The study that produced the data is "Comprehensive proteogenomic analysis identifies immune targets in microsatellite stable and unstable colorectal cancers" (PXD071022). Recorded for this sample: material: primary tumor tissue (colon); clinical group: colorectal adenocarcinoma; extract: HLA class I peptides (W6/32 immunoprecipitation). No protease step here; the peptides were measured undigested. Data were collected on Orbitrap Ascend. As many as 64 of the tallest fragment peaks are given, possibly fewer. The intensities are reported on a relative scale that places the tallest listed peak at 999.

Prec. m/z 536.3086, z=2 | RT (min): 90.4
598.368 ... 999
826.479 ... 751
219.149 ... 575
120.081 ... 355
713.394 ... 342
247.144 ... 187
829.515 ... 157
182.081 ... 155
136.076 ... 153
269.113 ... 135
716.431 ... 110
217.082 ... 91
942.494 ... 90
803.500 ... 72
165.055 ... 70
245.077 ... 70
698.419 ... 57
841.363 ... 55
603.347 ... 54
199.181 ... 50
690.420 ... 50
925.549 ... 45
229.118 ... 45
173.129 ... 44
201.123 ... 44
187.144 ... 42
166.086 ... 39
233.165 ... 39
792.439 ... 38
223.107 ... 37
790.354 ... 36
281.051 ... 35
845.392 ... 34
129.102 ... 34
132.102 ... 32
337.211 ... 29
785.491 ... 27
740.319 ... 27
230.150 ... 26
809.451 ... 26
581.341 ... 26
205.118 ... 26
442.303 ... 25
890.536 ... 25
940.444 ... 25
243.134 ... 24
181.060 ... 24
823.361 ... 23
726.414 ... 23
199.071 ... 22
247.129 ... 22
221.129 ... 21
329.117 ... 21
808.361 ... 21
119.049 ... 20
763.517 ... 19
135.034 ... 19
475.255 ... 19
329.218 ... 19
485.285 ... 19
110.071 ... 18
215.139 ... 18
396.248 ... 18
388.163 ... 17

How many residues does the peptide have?
It has 9 residues.

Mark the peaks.
120.081 imm. F; 136.076 imm. Y; 182.081 y1; 230.150 b2; 269.113 y2; 329.218 b3; 442.303 b4; 690.420 b6; 785.491 b7-H2O; 803.500 b7; 890.536 b8

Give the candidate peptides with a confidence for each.
TKVLTFISY
P(correct): 99%
Probable co-eluting peptide: FVIDPVRNL [z=2] - 132.102 y1; 247.144 b2; 475.255 b4; 598.368 y5; 713.394 y6; 826.479 y7; 925.549 y8